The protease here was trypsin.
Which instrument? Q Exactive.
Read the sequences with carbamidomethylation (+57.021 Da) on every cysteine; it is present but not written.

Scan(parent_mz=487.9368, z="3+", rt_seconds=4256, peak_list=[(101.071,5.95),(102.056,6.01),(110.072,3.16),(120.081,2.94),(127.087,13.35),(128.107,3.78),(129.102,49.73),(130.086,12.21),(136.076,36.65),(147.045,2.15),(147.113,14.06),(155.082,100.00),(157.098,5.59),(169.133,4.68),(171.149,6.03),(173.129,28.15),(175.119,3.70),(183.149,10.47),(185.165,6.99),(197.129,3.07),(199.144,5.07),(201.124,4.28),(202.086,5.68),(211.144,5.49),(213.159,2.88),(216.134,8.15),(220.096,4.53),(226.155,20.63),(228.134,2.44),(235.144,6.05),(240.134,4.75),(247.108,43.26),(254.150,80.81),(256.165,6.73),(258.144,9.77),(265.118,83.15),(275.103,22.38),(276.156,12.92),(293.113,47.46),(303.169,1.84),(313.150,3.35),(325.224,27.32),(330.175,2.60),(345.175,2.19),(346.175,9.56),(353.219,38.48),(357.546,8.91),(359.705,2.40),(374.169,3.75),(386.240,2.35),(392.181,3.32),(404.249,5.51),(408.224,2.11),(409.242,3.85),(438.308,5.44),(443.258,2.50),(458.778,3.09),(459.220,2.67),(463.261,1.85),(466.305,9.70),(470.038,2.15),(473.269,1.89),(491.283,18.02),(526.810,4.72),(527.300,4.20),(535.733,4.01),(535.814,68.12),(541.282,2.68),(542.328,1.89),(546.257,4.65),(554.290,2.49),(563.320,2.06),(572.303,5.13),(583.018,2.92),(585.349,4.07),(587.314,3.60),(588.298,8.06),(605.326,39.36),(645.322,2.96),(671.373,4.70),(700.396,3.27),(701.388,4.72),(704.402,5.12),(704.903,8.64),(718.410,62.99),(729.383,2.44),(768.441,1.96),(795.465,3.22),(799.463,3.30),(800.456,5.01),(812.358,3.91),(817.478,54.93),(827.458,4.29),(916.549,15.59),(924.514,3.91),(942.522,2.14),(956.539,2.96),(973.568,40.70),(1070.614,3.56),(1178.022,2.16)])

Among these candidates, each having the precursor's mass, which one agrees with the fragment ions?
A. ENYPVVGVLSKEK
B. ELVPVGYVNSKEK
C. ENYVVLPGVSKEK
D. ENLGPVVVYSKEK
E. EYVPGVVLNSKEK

E: EYVPGVVLNSKEK.

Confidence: secure
Assignments: 102.056 -> a1, 127.087 -> internal-PG-28, 129.102 -> y1-18, 130.086 -> y1-17, 136.076 -> Imm-Y, 147.113 -> y1, 155.082 -> internal-PG, 157.098 -> internal-GV, 169.133 -> internal-VP-28, 171.149 -> internal-VV-28, 185.165 -> internal-VL-28, 197.129 -> internal-VP, 199.144 -> internal-VV, 213.159 -> internal-VL, 216.134 -> internal-SK, 228.134 -> internal-LN, 254.150 -> internal-VPG, 256.165 -> internal-GVV, 258.144 -> y2-18, 265.118 -> a2, 275.103 -> b2-18, 276.156 -> y2, 293.113 -> b2, 303.169 -> y5^2+, 330.175 -> internal-NSK, 345.175 -> internal-SKE, 353.219 -> internal-VPGV, 357.546 -> y10^3+, 359.705 -> y6^2+, 374.169 -> b3-18, 386.240 -> y3-18, 392.181 -> b3, 404.249 -> y3, 409.242 -> y7^2+, 443.258 -> internal-LNSK, 458.778 -> y8^2+, 459.220 -> internal-NSKE, 466.305 -> internal-PGVVL, 473.269 -> y4-18, 491.283 -> y4, 526.810 -> y10-18^2+, 527.300 -> y10-17^2+, 535.814 -> y10^2+, 546.257 -> b5, 585.349 -> y11^2+, 587.314 -> y5-18, 588.298 -> y5-17, 605.326 -> y5, 645.322 -> b6, 700.396 -> y6-18, 701.388 -> y6-17, 718.410 -> y6, 799.463 -> y7-18, 800.456 -> y7-17, 817.478 -> y7, 916.549 -> y8, 956.539 -> y9-17, 973.568 -> y9, 1070.614 -> y10